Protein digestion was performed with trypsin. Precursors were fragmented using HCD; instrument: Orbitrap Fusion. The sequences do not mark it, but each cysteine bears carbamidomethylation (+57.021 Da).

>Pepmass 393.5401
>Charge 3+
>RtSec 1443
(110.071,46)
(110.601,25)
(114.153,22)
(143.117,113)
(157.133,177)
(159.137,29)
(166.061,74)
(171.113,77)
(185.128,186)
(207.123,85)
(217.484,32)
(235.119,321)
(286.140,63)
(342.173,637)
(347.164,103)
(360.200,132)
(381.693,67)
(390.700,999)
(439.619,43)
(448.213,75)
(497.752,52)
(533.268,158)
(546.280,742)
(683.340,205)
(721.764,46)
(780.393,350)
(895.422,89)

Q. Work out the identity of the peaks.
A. y3 +QGR = 360.200; y4 +W = 546.280; y5 +H = 683.340; y5^2+ = 342.173; y6 +P = 780.393; y6^2+ = 390.700; y7 +D = 895.422; y7^2+ = 448.213; y8^2+ +V = 497.752; y9^2+ +A = 533.268; b2 +IA = 185.128; a2 = 157.133; int. AV-CO = 143.117; int. AV = 171.113; int. PH-CO = 207.123; int. PH = 235.119; int. AVD = 286.140; imm H = 110.071

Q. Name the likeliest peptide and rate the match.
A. IAVDPHWQGR, 99%

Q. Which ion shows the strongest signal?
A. That peak, m/z 390.700, is y6^2+: the last 6 residues (PHWQGR), charge 2+.